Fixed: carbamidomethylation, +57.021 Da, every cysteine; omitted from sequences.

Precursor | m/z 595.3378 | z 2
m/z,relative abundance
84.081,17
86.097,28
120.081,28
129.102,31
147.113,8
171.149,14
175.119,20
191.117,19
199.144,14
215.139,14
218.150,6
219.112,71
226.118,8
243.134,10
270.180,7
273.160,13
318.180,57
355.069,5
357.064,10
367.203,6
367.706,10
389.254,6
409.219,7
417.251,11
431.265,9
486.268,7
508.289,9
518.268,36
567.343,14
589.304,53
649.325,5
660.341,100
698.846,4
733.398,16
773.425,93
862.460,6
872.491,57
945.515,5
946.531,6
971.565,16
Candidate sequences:
1) FAVVLAAGQGTR: 99%
Mods: none
Molecular formula: C53H88N16O15
Theoretical neutral mass: 1188.6615 Da
Mass error: -0.4 ppm
Share of listed intensity explained: 74%
Bond coverage: 7 of 11
From protein: Bifunctional protein GlmU (glmU, A0ABM5M3B8)
Residues: 5-16
Taxon: Bacillus atrophaeus
Peak annotations:
175.119: y1 +R
518.268: y5
589.304: y6 +A
660.341: y7 +A
773.425: y8 +L
872.491: y9 +V
971.565: y10 +V
219.112: b2 +FA
318.180: b3 +V
417.251: b4 +V
191.117: a2
389.254: a4
171.149: internal VV-CO
199.144: internal VV
270.180: internal AVV
86.097: immonium L/I
120.081: immonium F

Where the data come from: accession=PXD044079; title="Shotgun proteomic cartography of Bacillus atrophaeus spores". Sample origin: Bacillus atrophaeus ATCC 9372. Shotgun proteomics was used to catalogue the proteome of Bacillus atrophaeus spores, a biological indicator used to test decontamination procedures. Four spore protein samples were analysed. Sample details: strain: ATCC 9372; material: spores; extract: SDS-PAGE single band, trypsin digest. Proteolysis was carried out with trypsin. Instrument | Q Exactive HF.